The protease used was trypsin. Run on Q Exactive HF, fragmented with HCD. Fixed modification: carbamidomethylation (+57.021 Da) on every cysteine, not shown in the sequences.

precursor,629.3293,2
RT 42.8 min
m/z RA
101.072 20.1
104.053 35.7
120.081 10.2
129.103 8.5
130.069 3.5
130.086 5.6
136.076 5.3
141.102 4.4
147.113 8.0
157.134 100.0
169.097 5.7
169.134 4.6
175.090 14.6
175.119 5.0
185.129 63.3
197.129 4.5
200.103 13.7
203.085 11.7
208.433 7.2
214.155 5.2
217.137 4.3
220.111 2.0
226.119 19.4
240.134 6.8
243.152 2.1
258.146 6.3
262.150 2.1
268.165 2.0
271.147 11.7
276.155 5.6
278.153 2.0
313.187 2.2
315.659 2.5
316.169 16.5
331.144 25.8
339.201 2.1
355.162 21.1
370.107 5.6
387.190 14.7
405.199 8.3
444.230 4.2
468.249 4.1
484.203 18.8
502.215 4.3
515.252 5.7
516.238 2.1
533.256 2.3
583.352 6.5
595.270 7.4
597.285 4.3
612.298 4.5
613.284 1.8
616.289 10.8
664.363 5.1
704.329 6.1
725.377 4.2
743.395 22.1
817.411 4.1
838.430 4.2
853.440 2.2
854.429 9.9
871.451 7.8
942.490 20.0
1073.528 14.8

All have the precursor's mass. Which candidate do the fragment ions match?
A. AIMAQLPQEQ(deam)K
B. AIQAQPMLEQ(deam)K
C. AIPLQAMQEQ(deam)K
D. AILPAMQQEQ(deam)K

Option A, AIMAQLPQEQ(deam)K. Matches among the b and y ions: 11 for A, 6 for B, 6 for C and 6 for D.

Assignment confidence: 0.99
Ion assignments: 101.072 (imm Q) | 104.053 (imm M) | 129.103 (y_1-H2O) | 130.086 (y_1-NH3) | 147.113 (y_1) | 157.134 (a_2) | 175.090 (internal-MA-CO) | 185.129 (b_2) | 200.103 (internal-AQ) | 203.085 (internal-MA) | 226.119 (internal-PQ) | 258.146 (y_2-H2O) | 276.155 (y_2) | 313.187 (internal-AQL) | 315.659 (y_5^2) | 316.169 (b_3) | 331.144 (internal-MAQ) | 339.201 (internal-QLP) | 355.162 (internal-PQE) | 387.190 (y_3-H2O) | 405.199 (y_3) | 444.230 (internal-IMAQ) | 468.249 (internal-LPQE) | 484.203 (internal-PQEQ(deam)) | 515.252 (y_4-H2O) | 533.256 (y_4) | 612.298 (y_5-H2O) | 613.284 (y_5-NH3) | 725.377 (y_6-H2O) | 743.395 (y_6) | 853.440 (y_7-H2O) | 854.429 (y_7-NH3) | 871.451 (y_7) | 942.490 (y_8) | 1073.528 (y_9)